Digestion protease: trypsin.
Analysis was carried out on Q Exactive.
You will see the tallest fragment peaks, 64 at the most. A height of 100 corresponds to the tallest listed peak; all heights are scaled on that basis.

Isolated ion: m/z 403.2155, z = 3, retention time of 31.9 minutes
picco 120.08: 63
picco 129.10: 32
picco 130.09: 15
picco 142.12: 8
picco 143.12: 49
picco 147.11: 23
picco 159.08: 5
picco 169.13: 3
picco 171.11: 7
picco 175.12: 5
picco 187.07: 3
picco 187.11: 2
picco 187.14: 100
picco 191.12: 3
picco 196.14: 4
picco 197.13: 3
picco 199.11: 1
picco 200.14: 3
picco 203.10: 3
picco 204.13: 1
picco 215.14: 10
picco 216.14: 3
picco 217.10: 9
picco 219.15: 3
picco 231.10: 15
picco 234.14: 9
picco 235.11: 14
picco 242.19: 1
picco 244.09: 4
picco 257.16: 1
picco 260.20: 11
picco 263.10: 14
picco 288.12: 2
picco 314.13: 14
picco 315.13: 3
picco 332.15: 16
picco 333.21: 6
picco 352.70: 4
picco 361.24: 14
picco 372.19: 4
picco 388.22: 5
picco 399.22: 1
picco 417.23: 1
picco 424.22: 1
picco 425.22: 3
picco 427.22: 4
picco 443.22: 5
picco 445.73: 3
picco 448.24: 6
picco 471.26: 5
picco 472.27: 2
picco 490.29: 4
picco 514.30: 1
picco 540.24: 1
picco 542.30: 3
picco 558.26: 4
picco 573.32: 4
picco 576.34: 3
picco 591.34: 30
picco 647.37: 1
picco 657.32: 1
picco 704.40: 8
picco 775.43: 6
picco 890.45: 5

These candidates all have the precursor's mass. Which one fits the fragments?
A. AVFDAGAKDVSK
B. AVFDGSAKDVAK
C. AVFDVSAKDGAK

Answer: A
b and y ions with a match: 13 for A, 6 for B and 6 for C.

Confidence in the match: confident
Fragment assignments: 120.08 (imm(F)), 129.10 (y(1)-H2O), 130.09 (y(1)-NH3), 143.12 (a(2)), 147.11 (y(1)), 171.11 (b(2)), 216.14 (y(2)-H2O), 234.14 (y(2)), 244.09 (DAG internal), 257.16 (GAK internal), 315.13 (DAGA internal), 333.21 (y(3)), 352.70 (y(7)^2+), 372.19 (b(8)-NH3^2+), 388.22 (y(8)^2+), 445.73 (y(9)^2+), 448.24 (y(4)), 576.34 (y(5)), 647.37 (y(6)), 704.40 (y(7)), 775.43 (y(8)), 890.45 (y(9))